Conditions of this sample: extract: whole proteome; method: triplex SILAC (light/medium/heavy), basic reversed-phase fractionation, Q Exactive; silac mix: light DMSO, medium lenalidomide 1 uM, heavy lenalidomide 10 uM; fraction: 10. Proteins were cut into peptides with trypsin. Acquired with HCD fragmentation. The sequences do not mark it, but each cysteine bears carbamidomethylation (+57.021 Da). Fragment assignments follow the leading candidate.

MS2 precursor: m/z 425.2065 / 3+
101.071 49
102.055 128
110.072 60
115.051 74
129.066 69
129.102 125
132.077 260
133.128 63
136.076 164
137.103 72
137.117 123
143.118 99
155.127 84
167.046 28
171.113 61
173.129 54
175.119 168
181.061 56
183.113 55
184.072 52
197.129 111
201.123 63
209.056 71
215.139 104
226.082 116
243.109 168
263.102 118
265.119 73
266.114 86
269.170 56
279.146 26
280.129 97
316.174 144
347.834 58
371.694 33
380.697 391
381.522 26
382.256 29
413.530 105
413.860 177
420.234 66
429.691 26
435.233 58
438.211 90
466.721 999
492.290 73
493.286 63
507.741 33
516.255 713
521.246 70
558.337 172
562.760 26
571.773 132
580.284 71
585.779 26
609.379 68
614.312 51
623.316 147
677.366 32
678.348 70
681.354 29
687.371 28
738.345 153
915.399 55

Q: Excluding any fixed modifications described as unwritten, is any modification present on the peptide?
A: No, nothing to report.

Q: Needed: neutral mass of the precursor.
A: A neutral mass of 1272.598 Da follows from (m/z − 1.00728) × 3.

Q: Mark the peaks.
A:
101.071 imm(Q)
102.055 imm(E)
175.119 y1
226.082 b2-17
243.109 b2
316.174 y4(2+)
371.694 y5-18(2+)
380.697 y5(2+)
438.211 y6(2+)
466.721 y7(2+)
507.741 y8-17(2+)
516.255 y8(2+)
571.773 y9-17(2+)
580.284 y9(2+)
614.312 y4-17
915.399 y7-17

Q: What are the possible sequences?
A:
1) NQVGDENWRR	confident, 99%

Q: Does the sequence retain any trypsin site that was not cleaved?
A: missed=1; after R9.

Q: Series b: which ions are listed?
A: b2.

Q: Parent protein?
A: Transportin-1 (TNPO1, Q92973), residues 870 to 879.